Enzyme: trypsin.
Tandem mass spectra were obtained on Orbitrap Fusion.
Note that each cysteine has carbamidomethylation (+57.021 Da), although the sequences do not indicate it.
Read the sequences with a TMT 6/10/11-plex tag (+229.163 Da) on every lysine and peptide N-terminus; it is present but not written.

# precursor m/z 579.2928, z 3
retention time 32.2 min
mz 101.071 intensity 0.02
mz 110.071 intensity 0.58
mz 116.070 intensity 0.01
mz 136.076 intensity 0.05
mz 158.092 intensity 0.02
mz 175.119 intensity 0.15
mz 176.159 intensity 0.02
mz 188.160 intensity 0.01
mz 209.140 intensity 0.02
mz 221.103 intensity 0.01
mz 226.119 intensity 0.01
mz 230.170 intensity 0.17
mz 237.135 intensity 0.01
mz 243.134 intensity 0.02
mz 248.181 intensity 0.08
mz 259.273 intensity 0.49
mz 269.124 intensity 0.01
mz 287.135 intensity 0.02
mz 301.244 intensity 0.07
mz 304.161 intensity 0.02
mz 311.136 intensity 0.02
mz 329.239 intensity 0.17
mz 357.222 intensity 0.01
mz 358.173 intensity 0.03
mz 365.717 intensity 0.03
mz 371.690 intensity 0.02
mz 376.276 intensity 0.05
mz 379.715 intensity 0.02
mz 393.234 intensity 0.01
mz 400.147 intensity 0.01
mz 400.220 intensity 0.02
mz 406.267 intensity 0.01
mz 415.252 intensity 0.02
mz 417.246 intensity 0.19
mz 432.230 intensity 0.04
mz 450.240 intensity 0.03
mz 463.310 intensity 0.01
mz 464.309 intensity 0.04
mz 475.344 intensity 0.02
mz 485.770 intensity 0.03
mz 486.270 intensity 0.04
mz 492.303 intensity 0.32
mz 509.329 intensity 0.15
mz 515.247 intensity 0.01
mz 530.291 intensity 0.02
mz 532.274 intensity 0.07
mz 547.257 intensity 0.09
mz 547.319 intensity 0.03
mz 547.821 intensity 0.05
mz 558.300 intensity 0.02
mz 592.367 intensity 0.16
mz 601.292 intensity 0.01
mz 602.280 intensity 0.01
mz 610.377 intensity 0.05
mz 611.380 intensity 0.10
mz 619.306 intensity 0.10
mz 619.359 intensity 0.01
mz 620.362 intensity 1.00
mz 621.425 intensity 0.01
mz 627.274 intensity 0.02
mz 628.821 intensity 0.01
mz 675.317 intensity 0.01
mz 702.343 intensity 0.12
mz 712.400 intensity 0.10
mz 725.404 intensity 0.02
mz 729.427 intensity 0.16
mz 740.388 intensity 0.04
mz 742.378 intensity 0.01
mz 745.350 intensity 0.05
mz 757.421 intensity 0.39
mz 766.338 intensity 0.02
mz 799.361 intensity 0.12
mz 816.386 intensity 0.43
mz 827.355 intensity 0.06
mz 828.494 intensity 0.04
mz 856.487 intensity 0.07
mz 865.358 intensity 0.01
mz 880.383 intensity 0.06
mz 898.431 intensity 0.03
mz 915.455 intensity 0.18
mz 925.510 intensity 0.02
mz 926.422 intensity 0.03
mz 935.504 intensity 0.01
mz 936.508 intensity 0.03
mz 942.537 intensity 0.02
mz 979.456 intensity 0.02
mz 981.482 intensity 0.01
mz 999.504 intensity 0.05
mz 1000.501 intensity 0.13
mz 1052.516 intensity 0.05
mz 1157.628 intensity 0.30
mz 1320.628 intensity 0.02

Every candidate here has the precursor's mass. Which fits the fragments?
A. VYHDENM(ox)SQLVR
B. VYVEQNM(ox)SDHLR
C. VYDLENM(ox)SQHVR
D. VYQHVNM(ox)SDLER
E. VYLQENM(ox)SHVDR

Answer: D

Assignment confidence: confident
Fragment ions: [(175.119, "y1+ +R"), (304.161, "y2+ +E"), (417.246, "y3+ +L"), (532.274, "y4+ +D"), (619.306, "y5+ +S"), (766.338, "y6+ +M(ox)"), (880.383, "y7+ +N"), (979.456, "y8+ +V"), (329.239, "b1+ +V"), (492.303, "b2+ +Y"), (620.362, "b3+ +Q"), (757.421, "b4+ +H"), (856.487, "b5+ +V"), (485.770, "b6++ +N"), (158.092, "y1-NH3+"), (287.135, "y2-NH3+"), (400.220, "y3-NH3+"), (515.247, "y4-NH3+"), (601.292, "y5-H2O+"), (602.280, "y5-NH3+"), (702.343, "y6-CH4SO+"), (816.386, "y7-CH4SO+"), (915.455, "y8-CH4SO+"), (1052.516, "y9-CH4SO+"), (740.388, "b4-NH3+"), (301.244, "a1+"), (464.309, "a2+"), (592.367, "a3+"), (729.427, "a4+"), (828.494, "a5+"), (209.140, "HV-CO internal"), (237.135, "HV internal"), (243.134, "LE internal"), (101.071, "imm(Q)"), (110.071, "imm(H)"), (136.076, "imm(Y)"), (230.170, "intact tag")]